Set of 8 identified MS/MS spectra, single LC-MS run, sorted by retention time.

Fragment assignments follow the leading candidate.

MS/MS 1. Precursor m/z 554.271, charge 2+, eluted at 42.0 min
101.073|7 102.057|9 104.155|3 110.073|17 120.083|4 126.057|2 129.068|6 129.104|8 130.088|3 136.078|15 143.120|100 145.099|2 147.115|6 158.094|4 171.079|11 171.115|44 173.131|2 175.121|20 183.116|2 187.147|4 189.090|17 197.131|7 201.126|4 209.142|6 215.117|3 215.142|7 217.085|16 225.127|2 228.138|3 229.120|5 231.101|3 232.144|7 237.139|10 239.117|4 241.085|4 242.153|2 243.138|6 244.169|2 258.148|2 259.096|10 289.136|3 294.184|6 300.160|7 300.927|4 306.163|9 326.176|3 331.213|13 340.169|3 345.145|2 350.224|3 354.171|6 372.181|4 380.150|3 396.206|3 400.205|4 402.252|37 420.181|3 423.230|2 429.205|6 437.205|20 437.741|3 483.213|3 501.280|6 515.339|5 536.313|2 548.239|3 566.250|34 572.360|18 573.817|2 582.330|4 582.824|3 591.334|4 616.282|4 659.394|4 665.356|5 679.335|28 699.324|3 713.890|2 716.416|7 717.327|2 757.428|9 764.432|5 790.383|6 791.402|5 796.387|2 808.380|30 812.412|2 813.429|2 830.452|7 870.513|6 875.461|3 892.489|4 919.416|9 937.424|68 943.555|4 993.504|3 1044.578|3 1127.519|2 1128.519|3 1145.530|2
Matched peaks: 143.120 = a2; 937.424 = y7; 171.115 = b2; 566.250 = y4; 808.380 = y6; 679.335 = y5; 175.121 = y1; 437.205 = y3; 259.096 = EE internal; 102.057 = immonium E; 306.163 = y2; 919.416 = y7-H2O; 215.142 = EI-CO internal; 300.160 = b3; 354.171 = EEI-H2O internal; 429.205 = b4; 243.138 = EI internal; 229.120 = VE internal; 241.085 = EE-H2O internal; 372.181 = EEI internal; 158.094 = y1-NH3; 201.126 = VE-CO internal; 548.239 = y4-H2O; 231.101 = EE-CO internal; 289.136 = y2-NH3; 340.169 = y5(2+); 420.181 = y3-NH3; 225.127 = EI-H2O internal
Sequences that fit:
1) AVEEIEMMR (high)
Likely interfering peptide: TDYVHTLNGSGLAVGR, charge 3, m/z 553.96; its peaks: 217.085 = b2; 232.144 = y2; 331.213 = y3; 380.150 = b3; 402.252 = y4; 515.339 = y5; 572.360 = y6; 616.282 = b5; 659.394 = y7; 716.416 = y8; 717.327 = b6; 1145.530 = b11

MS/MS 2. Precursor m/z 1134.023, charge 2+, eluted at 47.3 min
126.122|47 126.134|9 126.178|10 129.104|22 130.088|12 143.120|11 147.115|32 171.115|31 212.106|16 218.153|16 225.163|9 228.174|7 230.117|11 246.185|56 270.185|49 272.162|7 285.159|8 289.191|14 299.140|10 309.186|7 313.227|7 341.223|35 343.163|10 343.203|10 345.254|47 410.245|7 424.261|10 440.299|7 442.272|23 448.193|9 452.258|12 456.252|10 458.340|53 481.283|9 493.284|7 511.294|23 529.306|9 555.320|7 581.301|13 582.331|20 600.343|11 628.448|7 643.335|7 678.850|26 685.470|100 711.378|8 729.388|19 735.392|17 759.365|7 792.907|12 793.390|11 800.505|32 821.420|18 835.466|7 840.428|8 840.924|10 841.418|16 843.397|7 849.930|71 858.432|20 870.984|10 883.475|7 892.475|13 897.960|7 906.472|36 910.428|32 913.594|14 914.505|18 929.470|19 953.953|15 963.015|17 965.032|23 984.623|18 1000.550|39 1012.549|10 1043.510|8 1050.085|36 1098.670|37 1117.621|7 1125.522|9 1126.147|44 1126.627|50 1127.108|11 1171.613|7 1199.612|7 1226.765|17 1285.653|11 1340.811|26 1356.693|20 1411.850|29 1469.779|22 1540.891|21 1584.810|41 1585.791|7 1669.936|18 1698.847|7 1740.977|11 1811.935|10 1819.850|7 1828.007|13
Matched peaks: 147.115 = y1; 910.428 = y15(2+); 129.104 = y1-H2O; 212.106 = b3-H2O; 218.153 = y2; 289.191 = y3; 581.301 = y5; 130.088 = y1-NH3; 452.258 = y4; 230.117 = b3; 448.193 = b5; 1819.850 = y15; 843.397 = y7; 272.162 = y3-NH3; 1199.612 = y10
Sequences that fit:
1) ASAMSPYMNDKEVFDEYAAK (fairly high)

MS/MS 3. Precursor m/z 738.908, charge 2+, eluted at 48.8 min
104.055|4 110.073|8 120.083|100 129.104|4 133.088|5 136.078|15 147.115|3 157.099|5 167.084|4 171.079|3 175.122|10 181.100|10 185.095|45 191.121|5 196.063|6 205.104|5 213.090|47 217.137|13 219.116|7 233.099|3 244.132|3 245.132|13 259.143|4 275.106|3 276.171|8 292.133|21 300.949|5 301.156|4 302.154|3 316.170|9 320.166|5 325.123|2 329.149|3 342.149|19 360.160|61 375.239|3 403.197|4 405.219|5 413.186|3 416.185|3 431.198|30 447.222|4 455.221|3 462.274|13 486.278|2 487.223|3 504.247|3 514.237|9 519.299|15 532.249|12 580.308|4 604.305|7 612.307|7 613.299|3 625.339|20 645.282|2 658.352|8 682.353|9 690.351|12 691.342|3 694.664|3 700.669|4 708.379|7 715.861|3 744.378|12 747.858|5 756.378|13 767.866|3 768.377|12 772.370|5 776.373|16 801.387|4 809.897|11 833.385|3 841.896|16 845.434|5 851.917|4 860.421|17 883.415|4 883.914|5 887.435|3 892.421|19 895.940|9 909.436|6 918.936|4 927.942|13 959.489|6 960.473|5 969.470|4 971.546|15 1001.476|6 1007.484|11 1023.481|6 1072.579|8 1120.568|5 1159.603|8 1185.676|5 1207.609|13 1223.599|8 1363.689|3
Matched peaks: 120.083 = immonium F; 292.133 = b2; 136.078 = immonium Y; 519.299 = y4; 971.546 = y8; 1185.676 = y10; 405.219 = b3; 129.104 = y1-H2O; 275.106 = b2-NH3; 147.115 = y1; 486.278 = y8(2+)
Sequences that fit:
1) YQLTPNLQPQFK (fairly high)

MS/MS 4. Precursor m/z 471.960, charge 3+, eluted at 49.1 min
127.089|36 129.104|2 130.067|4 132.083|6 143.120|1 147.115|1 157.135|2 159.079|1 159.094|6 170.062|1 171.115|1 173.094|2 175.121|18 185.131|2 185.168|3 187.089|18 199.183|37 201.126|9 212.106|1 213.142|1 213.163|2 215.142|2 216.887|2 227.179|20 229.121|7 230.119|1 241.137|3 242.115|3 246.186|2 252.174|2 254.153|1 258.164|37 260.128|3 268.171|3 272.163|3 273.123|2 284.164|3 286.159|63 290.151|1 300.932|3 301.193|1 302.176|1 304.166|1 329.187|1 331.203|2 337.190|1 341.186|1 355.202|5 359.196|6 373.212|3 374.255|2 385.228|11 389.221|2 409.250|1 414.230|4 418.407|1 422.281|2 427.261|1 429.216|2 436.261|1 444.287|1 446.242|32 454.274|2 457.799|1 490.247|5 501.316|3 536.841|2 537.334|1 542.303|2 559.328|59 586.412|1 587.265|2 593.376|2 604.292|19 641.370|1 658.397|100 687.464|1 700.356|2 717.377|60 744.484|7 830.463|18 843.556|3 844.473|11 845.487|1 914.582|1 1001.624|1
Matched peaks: 175.121 = y1; 201.126 = a2; 744.484 = y7; 229.121 = b2; 501.316 = y10(2+); 843.556 = y8; 422.281 = y8(2+); 374.255 = y3; 593.376 = y12(2+); 1001.624 = y10; 457.799 = y9(2+); 687.464 = y6; 586.412 = y5
Sequences that fit:
1) VELASAVGTLVAKR (fairly high)

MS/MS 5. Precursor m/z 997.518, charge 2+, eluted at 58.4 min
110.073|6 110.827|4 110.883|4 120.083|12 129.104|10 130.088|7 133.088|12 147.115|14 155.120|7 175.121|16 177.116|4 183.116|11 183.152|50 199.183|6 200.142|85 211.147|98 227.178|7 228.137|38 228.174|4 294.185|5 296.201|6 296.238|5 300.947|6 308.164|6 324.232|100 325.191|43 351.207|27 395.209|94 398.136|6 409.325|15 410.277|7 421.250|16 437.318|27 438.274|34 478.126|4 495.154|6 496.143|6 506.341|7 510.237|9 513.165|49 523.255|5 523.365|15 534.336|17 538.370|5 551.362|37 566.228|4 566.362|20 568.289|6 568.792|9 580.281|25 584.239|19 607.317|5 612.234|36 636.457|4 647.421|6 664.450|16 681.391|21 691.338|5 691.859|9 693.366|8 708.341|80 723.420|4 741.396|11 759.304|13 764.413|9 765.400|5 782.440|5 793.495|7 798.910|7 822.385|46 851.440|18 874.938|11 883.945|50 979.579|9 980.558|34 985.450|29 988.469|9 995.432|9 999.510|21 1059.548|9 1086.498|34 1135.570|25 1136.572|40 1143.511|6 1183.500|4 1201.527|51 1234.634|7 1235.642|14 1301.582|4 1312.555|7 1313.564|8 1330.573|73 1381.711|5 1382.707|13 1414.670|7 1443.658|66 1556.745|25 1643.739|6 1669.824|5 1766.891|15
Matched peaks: 324.232 = LPL internal; 211.147 = LP internal; 395.209 = y3; 200.142 = a2; 708.341 = y6; 1330.573 = y11; 1443.658 = y12; 1201.527 = y10; 183.152 = LP-CO internal; 883.945 = y15(2+); 822.385 = y7; 325.191 = b3; 228.137 = b2; 551.362 = b5; 438.274 = b4; 1086.498 = y9; 985.450 = y8; 437.318 = LPLL internal; 1556.745 = y13; 681.391 = PLLLED internal; 566.362 = PLLLE internal; 534.336 = b5-NH3; 175.121 = y1; 421.250 = b4-NH3; 664.450 = b6; 1766.891 = y15; 523.365 = a5; 874.938 = y15-H2O(2+); 510.237 = y4; 1313.564 = y11-H2O M+1; 227.178 = LL internal; 1312.555 = y11-H2O; 793.495 = b7; 647.421 = b6-NH3; 308.164 = b3-NH3; 199.183 = LL-CO internal; 1669.824 = y14; 636.457 = a6
Sequences that fit:
1) NLPLLLEDTYNPTDGYR (fairly high)

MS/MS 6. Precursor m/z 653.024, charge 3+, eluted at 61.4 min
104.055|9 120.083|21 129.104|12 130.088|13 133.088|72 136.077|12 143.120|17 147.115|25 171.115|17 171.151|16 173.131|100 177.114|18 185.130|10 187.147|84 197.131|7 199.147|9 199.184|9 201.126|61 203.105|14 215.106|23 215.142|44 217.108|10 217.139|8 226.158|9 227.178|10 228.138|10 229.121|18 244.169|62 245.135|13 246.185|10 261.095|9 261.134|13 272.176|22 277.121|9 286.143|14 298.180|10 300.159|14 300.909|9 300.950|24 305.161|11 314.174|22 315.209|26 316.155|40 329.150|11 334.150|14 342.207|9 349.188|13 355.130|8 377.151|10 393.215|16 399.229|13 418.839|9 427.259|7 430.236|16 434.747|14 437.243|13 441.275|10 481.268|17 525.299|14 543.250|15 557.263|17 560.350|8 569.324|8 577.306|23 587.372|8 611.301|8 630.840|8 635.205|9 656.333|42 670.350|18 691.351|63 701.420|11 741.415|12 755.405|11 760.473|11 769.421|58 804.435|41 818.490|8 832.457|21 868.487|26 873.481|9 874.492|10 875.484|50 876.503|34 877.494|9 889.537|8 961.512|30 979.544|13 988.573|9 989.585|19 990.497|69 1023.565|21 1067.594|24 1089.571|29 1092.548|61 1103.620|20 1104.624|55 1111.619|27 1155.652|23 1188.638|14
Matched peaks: 990.497 = y9; 691.351 = y6; 244.169 = y2; 769.421 = b7; 656.333 = b6; 804.435 = y7; 1089.571 = y10; 868.487 = b8; 315.209 = y3; 147.115 = y1; 577.306 = y5; 314.174 = VVD internal; 120.083 = immonium F; 143.120 = a2; 171.115 = b2; 430.236 = y4; 543.250 = b5; 1188.638 = y11; 286.143 = VDA internal; 300.159 = b3; 399.229 = VDAL internal; 130.088 = y1-NH3; 129.104 = y1-H2O; 329.150 = AEQ internal; 377.151 = NFD internal; 298.180 = y3-NH3; 441.275 = DLIV internal; 342.207 = DLI internal; 226.158 = y2-H2O; 427.259 = IVVD internal
Sequences that fit:
1) VAEQDLIVVDALNFDAPK (high)

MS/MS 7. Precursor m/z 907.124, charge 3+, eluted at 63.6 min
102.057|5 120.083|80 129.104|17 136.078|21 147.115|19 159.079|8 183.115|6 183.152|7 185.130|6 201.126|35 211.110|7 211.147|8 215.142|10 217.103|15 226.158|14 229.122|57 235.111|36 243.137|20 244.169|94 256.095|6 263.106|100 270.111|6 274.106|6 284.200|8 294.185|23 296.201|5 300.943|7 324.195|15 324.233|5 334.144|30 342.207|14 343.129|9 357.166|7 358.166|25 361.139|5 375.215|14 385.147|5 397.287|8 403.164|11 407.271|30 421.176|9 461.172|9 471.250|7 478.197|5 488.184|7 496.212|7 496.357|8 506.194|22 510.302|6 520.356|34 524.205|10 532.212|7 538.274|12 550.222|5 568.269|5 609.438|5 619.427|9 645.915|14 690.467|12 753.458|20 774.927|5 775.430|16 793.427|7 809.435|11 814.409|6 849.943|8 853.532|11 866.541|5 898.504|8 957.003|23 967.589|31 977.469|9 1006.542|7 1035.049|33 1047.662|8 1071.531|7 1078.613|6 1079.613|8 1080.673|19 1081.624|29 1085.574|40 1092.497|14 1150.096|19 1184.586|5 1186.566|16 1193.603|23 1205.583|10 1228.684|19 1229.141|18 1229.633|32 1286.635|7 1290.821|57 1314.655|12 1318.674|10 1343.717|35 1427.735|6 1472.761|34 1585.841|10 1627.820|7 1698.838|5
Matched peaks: 263.106 = b2; 244.169 = y2; 120.083 = immonium F; 1085.574 = y20(2+); 235.111 = a2; 1035.049 = y19(2+); 1229.633 = y23(2+) M+1; 334.144 = b3; 1193.603 = y22(2+); 957.003 = y17(2+); 136.078 = immonium Y; 1150.096 = y21(2+); 147.115 = y1; 1229.141 = y23(2+); 129.104 = y1-H2O; 1186.566 = y10; 226.158 = y2-H2O; 375.215 = y3; 538.274 = y4; 1314.655 = y11; 809.435 = y7; 403.164 = b4-H2O; 421.176 = b4; 849.943 = y15(2+); 1071.531 = y9; 1627.820 = y14; 1006.542 = y18(2+); 1286.635 = y24(2+); 532.212 = b5-H2O; 1427.735 = y12; 256.095 = DAS-H2O internal; 274.106 = DAS internal; 814.409 = y14(2+); 102.057 = immonium E; 550.222 = b5
Sequences that fit:
1) FDASETGVTLAAELKDFDATVYMPK (high)
Likely interfering peptide: IAVLVLLDGTTDEEVAR, charge 2, m/z 907.52; its peaks: 185.130 = b2; 284.200 = b3; 397.287 = b4; 496.357 = b5; 609.438 = b6; 977.469 = y9; 1092.497 = y10; 1205.583 = y11; 1318.674 = y12

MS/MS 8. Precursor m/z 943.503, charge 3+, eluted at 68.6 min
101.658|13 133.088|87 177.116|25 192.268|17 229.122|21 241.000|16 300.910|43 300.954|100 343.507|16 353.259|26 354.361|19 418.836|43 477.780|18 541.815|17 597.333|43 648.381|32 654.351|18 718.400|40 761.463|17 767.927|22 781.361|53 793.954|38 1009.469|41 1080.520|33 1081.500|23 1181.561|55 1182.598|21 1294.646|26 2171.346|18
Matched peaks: 1181.561 = y12; 781.361 = y8; 597.333 = b11(2+); 1009.469 = y10; 718.400 = b13(2+); 1080.520 = y11; 1294.646 = y13; 767.927 = b14(2+)
Sequences that fit:
1) INLAHGALFQQLEVLTADLSSGNASMK (fairly high)

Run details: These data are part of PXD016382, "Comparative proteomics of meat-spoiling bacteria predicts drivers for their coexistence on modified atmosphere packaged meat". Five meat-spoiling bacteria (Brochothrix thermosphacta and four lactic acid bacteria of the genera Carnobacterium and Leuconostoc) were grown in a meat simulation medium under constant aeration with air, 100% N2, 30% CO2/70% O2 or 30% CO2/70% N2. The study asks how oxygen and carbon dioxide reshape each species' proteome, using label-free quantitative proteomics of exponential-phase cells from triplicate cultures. Sample conditions: material: bacterial cells; medium: meat simulation medium; time: exponential growth phase. The proteins were cleaved with trypsin. Measured on Q Exactive HF-X (HCD).